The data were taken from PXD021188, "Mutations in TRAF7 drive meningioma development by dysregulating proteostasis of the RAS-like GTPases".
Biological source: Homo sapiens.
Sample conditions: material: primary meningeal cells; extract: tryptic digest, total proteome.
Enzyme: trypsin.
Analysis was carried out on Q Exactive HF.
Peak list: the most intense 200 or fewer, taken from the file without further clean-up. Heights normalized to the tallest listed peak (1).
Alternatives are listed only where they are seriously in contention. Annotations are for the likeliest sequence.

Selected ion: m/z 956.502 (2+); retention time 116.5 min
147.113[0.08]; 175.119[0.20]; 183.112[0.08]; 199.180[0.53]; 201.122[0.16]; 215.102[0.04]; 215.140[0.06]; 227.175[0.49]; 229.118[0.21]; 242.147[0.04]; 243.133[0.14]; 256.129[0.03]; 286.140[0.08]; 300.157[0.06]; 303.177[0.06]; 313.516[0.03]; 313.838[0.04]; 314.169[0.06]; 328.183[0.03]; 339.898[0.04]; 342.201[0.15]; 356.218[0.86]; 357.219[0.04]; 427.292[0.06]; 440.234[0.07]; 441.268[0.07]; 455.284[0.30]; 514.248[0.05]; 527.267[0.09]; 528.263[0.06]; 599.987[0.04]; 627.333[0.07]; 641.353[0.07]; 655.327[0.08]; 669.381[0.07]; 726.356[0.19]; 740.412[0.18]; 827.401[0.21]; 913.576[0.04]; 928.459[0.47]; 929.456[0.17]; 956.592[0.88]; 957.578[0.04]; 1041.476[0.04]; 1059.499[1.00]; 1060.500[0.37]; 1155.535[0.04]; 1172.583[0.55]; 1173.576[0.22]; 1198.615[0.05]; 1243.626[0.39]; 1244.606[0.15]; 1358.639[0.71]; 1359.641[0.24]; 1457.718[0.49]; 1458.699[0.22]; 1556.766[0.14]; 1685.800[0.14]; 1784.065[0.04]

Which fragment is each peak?
175.12 y1+; 303.18 y2+; 440.23 y3+; 527.27 y4+; 655.33 y5+; 726.36 y6+; 827.40 y7+; 928.46 y8+; 1059.50 y9+; 1172.58 y10+; 1243.63 y11+; 1358.64 y12+; 1457.72 y13+; 1556.77 y14+; 227.18 b2+; 356.22 b3+; 455.28 b4+; 669.38 b6+; 740.41 b7+; 1041.48 y9-H2O+; 199.18 a2+; 427.29 a4+; 201.12 int EV-CO; 215.10 int VD; 215.14 int IE-CO; 229.12 int EV; 243.13 int IE; 286.14 int VDA; 300.16 int DAI; 314.17 int VVD; 328.18 int EVV; 342.20 int IEV; 441.27 int IEVV; 357.22 b3+ iso1; 929.46 y8+ iso1; 1060.50 y9+ iso1; 1359.64 y12+ iso1

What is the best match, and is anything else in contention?
IIEVVDAIMTTAQSHQR
Chance of being right: 99%
Close rivals: -